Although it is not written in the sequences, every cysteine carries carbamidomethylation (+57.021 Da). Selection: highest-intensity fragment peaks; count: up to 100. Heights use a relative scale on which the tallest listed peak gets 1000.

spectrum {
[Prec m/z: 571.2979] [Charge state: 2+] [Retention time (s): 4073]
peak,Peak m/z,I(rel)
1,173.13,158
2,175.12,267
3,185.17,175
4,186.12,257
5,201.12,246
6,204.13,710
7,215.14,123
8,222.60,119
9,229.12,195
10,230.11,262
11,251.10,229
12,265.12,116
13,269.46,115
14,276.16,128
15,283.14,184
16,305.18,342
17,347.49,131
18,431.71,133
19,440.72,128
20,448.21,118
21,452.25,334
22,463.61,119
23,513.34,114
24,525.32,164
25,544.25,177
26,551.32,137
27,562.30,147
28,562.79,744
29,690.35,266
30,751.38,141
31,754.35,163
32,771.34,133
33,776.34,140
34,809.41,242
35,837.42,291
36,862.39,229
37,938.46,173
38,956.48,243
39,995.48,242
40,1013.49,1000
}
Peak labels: 186.12 b2 | 201.12 int EV-28 | 204.13 y2 | 229.12 int EV | 276.16 y5^2 | 305.18 y3 | 452.25 y4 | 551.32 y5 | 562.30 p-18^2 | 562.79 p-17^2 | 690.35 b6 | 809.41 y7 | 837.42 b7 | 938.46 b8 | 956.48 y8 | 995.48 b9 | 1013.49 y9
Peptide matches:
  KGFEEVFTGK (99%)
Modified residues: none | Molecular formula: C53H80N12O16 | Mass error: -0.2 ppm | Explained intensity: 61% | From protein: Probable glycine dehydrogenase (decarboxylating) subunit 1 (gcvPA, O67193) | Residues the ladder does not order: none

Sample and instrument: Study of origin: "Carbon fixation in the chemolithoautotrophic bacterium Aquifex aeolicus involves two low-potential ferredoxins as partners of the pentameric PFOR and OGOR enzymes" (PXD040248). The sample comes from Aquifex aeolicus. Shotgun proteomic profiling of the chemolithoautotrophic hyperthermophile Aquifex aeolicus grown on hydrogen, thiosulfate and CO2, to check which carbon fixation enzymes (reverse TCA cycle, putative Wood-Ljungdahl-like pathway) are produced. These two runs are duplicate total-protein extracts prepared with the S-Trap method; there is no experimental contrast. Experimental condition: strain: VF5; material: cells; medium: SME mineral medium with thiosulfate under H2/CO2; time: late exponential phase; extract: total protein extract (5% SDS), S-Trap digestion. Proteolytic enzyme: trypsin. Spectra from Q Exactive, fragmentation method HCD.